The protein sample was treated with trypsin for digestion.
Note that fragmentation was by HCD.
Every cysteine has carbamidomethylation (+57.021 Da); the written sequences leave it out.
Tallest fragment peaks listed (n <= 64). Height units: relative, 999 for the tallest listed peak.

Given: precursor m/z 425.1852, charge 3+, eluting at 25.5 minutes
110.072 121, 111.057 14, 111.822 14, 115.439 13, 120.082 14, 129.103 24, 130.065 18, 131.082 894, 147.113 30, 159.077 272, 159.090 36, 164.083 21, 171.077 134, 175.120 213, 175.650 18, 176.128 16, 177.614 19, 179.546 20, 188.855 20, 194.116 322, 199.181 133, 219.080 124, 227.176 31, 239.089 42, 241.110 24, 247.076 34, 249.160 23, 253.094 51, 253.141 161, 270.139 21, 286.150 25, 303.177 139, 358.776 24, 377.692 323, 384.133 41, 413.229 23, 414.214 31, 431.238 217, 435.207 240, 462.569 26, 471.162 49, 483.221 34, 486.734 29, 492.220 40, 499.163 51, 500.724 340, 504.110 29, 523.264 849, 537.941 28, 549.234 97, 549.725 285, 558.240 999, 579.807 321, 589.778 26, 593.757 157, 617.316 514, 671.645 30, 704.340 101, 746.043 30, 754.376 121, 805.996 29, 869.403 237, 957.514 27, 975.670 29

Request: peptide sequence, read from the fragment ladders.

For the precursor at m/z 425.1852 in charge state 3+, the neutral mass is 1272.534 Da.

y ions read from the C-terminal end; the starting point is water plus a proton (19.018):
y1 175.120: +156.102 = R
y2 303.177: +128.057 = Q
y3 431.238: +128.061 = Q
y4 617.316: +186.078 = W
y5 754.376: +137.060 = H
y6 869.403: +115.027 = D
Subtracting the last y ion from MH+: 404.14 = a gap, left open

Putting the steps together: [404.14]DHWQQR. This is not a full sequence.

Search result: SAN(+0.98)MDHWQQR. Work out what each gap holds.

- SAN(+0.98)M: calculated 404.137, observed 404.14
Peptide mass: 1272.531 Da (calculated).

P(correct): 0.99
Peak assignments: 110.072 (immonium H), 131.082 (a2), 159.077 (b2), 159.090 (immonium W), 175.120 (y1), 219.080 (N(+0.98)M-CO internal), 247.076 (N(+0.98)M internal), 253.094 (DH internal), 286.150 (y2-NH3), 303.177 (y2), 377.692 (y5++), 384.133 (MDH internal), 413.229 (y3-H2O), 414.214 (y3-NH3), 431.238 (y3), 435.207 (y6++), 499.163 (N(+0.98)MDH internal), 500.724 (y7++), 549.234 (y8-H2O++), 549.725 (y8-NH3++), 558.240 (y8++), 593.757 (y9++), 617.316 (y4), 754.376 (y5), 869.403 (y6)